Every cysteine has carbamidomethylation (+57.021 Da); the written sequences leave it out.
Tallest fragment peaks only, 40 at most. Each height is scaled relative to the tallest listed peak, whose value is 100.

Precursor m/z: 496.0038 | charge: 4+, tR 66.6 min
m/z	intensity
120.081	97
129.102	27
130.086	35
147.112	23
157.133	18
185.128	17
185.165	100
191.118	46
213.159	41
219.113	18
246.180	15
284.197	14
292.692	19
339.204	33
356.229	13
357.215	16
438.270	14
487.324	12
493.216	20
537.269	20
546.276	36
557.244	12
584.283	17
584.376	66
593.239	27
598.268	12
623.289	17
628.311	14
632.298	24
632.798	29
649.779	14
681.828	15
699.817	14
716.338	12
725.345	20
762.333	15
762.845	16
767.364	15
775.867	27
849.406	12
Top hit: VLAFTSVGDGPLSDPIQVK with a calcium ion in place of two protons (+37.947 Da) (unlocalised)
Posterior probability: 90%
Not ruled out: none close
Observed mass: 1979.986 Da
Matched peaks: 120.081 (F immonium), 129.102 (y1-H2O+), 130.086 (y1-NH3+), 147.112 (y1+), 157.133 (int(LA-CO)), 185.128 (int(LA)), 185.165 (a2+), 191.118 (int(AF-CO)), 213.159 (b2+), 219.113 (int(AF)), 246.180 (y2+), 284.197 (b3+), 292.692 (y5++), 339.204 (int(PIQ)), 356.229 (y3-H2O+), 357.215 (y3-NH3+), 438.270 (int(PIQV)), 487.324 (y4+), 584.376 (y5+), 623.289 (y12-H2O++), 632.298 (y12++), 632.798 (y12++ M+1), 681.828 (y13++), 716.338 (y14-H2O++), 725.345 (y14++), 767.364 (y15-NH3++), 775.867 (y15++), 849.406 (y16++)

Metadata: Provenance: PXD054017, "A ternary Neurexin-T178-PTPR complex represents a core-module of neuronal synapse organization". The study's record names Mus musculus and Rattus norvegicus. Cleavage enzyme: trypsin.